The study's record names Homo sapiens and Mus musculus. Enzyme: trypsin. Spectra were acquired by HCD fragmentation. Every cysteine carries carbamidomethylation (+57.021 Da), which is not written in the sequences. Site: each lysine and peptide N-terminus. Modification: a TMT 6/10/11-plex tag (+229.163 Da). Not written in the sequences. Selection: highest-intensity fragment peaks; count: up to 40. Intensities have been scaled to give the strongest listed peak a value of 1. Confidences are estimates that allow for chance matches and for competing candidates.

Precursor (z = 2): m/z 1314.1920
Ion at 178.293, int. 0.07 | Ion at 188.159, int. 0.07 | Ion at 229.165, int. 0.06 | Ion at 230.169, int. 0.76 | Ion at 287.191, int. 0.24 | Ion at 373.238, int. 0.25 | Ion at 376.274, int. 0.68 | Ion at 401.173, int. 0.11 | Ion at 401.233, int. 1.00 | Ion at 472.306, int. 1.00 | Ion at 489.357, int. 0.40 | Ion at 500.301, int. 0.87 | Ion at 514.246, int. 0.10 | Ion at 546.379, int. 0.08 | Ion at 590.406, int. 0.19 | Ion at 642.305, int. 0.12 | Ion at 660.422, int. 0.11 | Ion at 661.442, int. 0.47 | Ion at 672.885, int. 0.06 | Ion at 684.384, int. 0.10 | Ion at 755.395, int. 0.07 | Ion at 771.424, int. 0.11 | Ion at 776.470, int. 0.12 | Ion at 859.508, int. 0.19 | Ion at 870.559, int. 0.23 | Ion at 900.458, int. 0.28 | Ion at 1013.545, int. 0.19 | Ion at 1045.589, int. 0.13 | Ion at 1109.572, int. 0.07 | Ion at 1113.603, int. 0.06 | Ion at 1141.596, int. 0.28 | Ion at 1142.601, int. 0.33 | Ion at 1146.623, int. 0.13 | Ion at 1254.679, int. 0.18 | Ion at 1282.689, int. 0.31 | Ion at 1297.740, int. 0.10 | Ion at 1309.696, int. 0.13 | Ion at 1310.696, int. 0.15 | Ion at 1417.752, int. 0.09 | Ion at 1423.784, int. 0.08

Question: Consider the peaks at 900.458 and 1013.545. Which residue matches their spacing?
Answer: Measured gap 113.087 versus residue mass 113.084: a match to leucine or isoleucine (L/I).

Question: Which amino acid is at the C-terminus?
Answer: K, lysine.

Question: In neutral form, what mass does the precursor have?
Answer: Computed: 2626.369 Da. Method: (m/z − 1.00728) × 2.

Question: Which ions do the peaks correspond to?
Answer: 230.169: intact tag, 287.191: b1, 373.238: a2, 376.274: y1, 401.233: b2, 472.306: a3, 489.357: y2, 500.301: b3, 514.246: int. PSSEL, 590.406: y3, 642.305: int. PSSELQ, 661.442: y4, 684.384: b5, 771.424: b6, 776.470: y5, 859.508: y6-CH4SO, 900.458: b7, 1013.545: b8, 1045.589: y7-CH4SO, 1109.572: y7, 1113.603: a9, 1141.596: b9, 1142.601: b9 M+1, 1254.679: b10, 1309.696: y9-CH4SO, 1310.696: y9-CH4SO M+1, 1417.752: b11

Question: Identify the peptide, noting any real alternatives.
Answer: GNVPSSELQIYTWM(+15.99)DATLK
Probability: 0.99

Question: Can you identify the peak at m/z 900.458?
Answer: m/z 900.458 represents b7, namely the first 7 residues (GNVPSSE), charge 1+.

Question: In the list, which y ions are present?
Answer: y1, y2, y3, y4, y5 and y7.

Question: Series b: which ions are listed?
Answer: b1, b2, b3, b5, b6, b7, b8, b9, b10 and b11.